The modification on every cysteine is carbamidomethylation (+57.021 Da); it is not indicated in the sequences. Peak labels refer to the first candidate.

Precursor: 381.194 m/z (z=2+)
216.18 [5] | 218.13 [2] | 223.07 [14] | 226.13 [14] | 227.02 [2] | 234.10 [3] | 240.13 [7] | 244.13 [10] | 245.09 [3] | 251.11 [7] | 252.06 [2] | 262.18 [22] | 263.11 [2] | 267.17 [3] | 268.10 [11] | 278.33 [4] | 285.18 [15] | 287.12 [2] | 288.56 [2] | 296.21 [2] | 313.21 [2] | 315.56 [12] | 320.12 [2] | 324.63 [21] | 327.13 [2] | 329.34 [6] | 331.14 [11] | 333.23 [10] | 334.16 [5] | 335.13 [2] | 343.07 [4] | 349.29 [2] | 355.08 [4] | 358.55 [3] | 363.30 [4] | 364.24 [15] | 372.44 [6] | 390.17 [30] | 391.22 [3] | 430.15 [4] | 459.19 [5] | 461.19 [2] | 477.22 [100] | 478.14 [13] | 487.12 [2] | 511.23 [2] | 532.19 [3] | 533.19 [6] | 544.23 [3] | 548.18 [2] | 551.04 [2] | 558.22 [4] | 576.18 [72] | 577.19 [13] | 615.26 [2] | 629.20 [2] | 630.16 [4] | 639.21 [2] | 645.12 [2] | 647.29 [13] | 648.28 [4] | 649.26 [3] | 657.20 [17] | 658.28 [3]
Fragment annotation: 262.18: y2 | 333.23: y3 | 390.17: y4 | 477.22: y5 | 576.18: y6 | 647.29: y7 | 285.18: b3 | 615.26: b7 | 244.13: y2-H2O | 459.19: y5-H2O | 267.17: b3-H2O | 268.10: b3-NH3 | 391.22: y4 13C | 478.14: y5 13C | 577.19: y6 13C | 648.28: y7 13C
Proposed sequence: NAVSGADK (very high)
Modifications: none
Calculated monoisotopic mass: 760.3715 Da
Bond coverage: 7 of 7
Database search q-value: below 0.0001
Protein: Septum site-determining protein MinD (minD, Q01464)
Location: 131-138
Organism: Bacillus subtilis
Order not shown by the fragments: none

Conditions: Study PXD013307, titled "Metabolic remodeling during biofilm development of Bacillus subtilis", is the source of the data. Species sampled: Bacillus subtilis subsp. subtilis NCIB 3610 = ATCC 6051 = DSM 10. Recorded for this sample: strain: NCIB 3610; material: pellicle biofilm cells; time: 32 h. Digested with trypsin. The fragments were produced by HCD. Fragment masses are of low resolution, good to about 0.5 m/z.